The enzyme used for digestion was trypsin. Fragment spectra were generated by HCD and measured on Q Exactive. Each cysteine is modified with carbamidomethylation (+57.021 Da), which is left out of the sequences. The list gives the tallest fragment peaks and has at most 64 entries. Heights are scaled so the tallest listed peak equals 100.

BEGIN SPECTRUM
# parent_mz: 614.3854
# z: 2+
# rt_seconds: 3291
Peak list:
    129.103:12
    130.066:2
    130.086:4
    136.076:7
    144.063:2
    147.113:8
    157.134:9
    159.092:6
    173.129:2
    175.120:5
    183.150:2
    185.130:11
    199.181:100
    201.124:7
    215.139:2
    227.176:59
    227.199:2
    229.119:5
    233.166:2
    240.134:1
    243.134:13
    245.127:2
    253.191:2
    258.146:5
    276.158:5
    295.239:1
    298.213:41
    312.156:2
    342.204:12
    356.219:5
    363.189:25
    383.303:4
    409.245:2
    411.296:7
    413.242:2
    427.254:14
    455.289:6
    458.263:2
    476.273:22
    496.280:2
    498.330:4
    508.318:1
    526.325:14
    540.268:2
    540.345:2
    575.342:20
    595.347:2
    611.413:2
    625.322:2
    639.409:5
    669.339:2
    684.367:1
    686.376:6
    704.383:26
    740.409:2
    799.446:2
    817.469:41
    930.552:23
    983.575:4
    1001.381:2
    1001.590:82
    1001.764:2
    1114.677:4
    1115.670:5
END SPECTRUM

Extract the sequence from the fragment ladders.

The precursor ion at m/z 614.3854 carries charge 2+, so its neutral mass is 1226.756 Da.

Series: y; read from: C-terminus; start: water plus a proton (19.018):
y1 147.113: +128.095 = K
y2 276.158: +129.045 = maybe E
y3 363.189: +87.031 = S
y4 476.273: +113.084 = L/I
y5 575.342: +99.069 = V
y6 704.383: +129.041 = E
y7 817.469: +113.086 = L/I
y8 930.552: +113.083 = L/I
y9 1001.590: +71.038 = A
y10 1114.677: +113.087 = L/I
Last y ion to whole peptide (MH+): 113.09 = L/I

Start at 1.007 (a proton) and follow the b series from the N-terminus:
b2 227.176: +226.169 = maybe L/I + L/I
b3 298.213: +71.037 = A
b4 411.296: +113.083 = L/I

These singly charged ions give only part of the sequence: LLALLEVLS(129.045 Da)K. Read L as L or I.

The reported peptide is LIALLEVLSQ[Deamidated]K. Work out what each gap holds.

The gap of 129.045 is Q[Deamidated], calculated 129.043.
Calculated mass 1226.749 Da; observed 1226.756 Da.

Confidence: 99%
Fragment ions:
129.103	y1-H2O
130.086	y1-NH3
147.113	y1
157.134	internal IA-CO
173.129	internal LS-CO
185.130	internal IA
199.181	a2
201.124	internal LS
215.139	internal LE-CO
227.176	b2
229.119	internal EV
243.134	internal LE
258.146	y2-H2O
276.158	y2
298.213	b3
342.204	internal LEV
356.219	internal LLE
363.189	y3
383.303	a4
411.296	b4
427.254	internal ALLE
455.289	internal LLEV
458.263	y4-H2O
476.273	y4
575.342	y5
686.376	y6-H2O
704.383	y6
817.469	y7
930.552	y8
983.575	y9-H2O
1001.590	y9
1114.677	y10